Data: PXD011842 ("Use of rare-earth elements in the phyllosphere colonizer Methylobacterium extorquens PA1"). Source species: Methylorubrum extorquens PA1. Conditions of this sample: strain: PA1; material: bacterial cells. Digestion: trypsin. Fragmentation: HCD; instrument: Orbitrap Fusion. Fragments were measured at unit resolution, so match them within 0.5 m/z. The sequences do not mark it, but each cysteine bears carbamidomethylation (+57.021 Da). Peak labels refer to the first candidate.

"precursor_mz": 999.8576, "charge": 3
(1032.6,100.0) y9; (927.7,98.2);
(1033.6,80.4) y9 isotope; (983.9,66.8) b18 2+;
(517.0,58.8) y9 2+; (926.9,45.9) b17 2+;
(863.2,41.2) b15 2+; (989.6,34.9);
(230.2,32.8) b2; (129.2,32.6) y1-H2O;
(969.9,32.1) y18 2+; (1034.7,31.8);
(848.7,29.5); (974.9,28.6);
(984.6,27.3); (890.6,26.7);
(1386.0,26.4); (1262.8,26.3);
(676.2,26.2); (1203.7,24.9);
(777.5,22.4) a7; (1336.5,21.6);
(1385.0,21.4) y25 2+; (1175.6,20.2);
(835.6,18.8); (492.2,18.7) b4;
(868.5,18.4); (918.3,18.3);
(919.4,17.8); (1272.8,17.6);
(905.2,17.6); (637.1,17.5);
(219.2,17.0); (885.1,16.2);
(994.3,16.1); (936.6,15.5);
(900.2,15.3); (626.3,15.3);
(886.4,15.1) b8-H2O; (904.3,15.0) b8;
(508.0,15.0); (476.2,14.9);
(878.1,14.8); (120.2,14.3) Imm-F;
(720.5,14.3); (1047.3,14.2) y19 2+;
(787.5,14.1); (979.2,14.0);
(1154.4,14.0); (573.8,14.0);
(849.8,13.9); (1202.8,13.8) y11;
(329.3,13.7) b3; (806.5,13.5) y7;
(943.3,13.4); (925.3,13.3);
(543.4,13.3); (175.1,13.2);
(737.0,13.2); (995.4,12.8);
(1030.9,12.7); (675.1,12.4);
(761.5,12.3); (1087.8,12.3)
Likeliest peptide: TKVYEAIVRGDDTFEAGIPESFNVLVK, probability 90%
Mods: none
Molecular formula: C136H213N33O43
Share of listed intensity explained: 42%
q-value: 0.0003
Source protein: DNA-directed RNA polymerase subunit beta (rpoB, A9W8N8)
Protein positions: 1318-1344
Taxon: Methylorubrum extorquens
Residues the ladder does not order: T1-K2, E5-V8, G10-E15, P19-E20, S21-K27